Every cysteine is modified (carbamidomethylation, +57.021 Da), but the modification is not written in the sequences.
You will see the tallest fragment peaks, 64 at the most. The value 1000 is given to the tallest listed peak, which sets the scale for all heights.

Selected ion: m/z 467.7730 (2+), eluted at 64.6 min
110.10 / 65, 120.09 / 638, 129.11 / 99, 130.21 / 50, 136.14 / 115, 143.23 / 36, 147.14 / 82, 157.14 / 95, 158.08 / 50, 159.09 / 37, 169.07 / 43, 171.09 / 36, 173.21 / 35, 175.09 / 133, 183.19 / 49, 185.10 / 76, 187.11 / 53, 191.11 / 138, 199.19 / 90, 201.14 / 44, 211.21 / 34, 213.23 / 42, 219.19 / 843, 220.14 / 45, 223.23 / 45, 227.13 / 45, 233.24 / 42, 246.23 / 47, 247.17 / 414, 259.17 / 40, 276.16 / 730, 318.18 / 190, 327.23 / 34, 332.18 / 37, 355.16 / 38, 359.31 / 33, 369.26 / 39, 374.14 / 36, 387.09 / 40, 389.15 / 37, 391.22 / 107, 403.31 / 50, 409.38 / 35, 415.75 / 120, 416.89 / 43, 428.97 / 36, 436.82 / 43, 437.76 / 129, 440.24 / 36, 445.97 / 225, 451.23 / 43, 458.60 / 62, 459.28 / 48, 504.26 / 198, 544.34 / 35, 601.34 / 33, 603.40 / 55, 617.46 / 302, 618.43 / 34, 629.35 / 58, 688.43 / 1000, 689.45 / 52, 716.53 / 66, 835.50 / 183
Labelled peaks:
y1 +R 175.09
y2 +T 276.16
y3 +D 391.22
y4 +I 504.26
y5 +L 617.46
y6 +A 688.43
y7 +F 835.50
b2 +VF 247.17
b3 +A 318.18
b5 +LI 544.34
y1-H2O 157.14
y2-NH3 259.17
y3-NH3 374.14
a2 219.19
a4 403.31
imm(F) 120.09
y5+i 618.43
y6+i 689.45
Rank 1: VFALIDTR
Confidence: secure
Mods: none; Chemical formula: C43H71N11O12; Mass error: +3.3 ppm; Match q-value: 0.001; Order taken from the database: none

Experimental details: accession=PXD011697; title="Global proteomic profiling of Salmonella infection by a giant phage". The sample comes from Salmonella phage SPN3US. The sample: material: cells; medium: M9CA medium with glucose. Digestion of the proteins employed trypsin. Instrument | Orbitrap Fusion Lumos. The fragment scans are low resolution (about ±0.5 m/z).